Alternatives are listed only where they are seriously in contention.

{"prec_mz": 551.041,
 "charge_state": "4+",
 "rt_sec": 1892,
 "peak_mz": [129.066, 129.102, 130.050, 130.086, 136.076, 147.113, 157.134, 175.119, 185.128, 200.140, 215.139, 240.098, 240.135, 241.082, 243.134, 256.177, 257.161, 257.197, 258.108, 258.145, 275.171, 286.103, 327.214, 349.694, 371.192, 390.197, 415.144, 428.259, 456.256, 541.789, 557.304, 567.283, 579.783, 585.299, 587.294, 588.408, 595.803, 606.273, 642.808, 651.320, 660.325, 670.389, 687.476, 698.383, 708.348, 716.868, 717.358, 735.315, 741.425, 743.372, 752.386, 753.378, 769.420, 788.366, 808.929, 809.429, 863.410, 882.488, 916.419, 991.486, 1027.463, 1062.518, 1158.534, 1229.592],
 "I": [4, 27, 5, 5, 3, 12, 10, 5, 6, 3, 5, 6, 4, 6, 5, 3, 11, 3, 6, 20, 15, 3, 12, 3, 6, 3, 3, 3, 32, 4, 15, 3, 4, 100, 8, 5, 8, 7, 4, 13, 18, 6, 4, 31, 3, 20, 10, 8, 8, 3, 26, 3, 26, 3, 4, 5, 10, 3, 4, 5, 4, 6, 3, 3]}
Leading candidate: RVAEELALEQAKKESEDQK (prob. 99%)
Mods: none | Formula: C92H157N27O35 | Monoisotopic mass: 2200.1335 Da | Backbone bonds with an ion: 14 of 18 | Taxon: Homo sapiens | Order not fixed by the main ion series: R1-V2, Q10-K12, S15-E16
Fragment assignments:
  585.299 b5
  456.256 b4
  698.383 b6
  129.102 y1-H2O
  769.420 b7
  752.386 y13 2+
  716.868 y12 2+
  258.145 y2-NH3
  660.325 y11 2+
  557.304 a5
  275.171 y2
  651.320 y11-H2O 2+
  147.113 y1
  327.214 b3
  257.161 y2-H2O
  863.410 y7
  157.134 LA-CO internal
  587.294 y10-NH3 2+
  735.315 y6
  741.425 a7
  595.803 y10 2+
  606.273 y5
  670.389 a6
  258.108 EQ internal
  240.098 EQ-H2O internal
  185.128 LA internal
  371.192 LEQ internal
  243.134 EL internal
  215.139 EL-CO internal
  130.086 y1-NH3
  809.429 y14 2+ isotope
  808.929 y14 2+
  200.140 AK internal
  390.197 y3
  349.694 b6 2+
  256.177 b2
  567.283 b5-H2O
  257.197 KK internal
  708.348 y12-NH3 2+
  428.259 a4

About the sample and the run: The sample originates from Homo sapiens. The sample: clinical group: histologically normal; time: fetal; material: liver; extract: basic reversed-phase peptide fractionation; method: basic reversed-phase fractionation, LTQ Orbitrap Elite; fraction: 14. The enzyme used for digestion was trypsin. Fragmentation mode: HCD.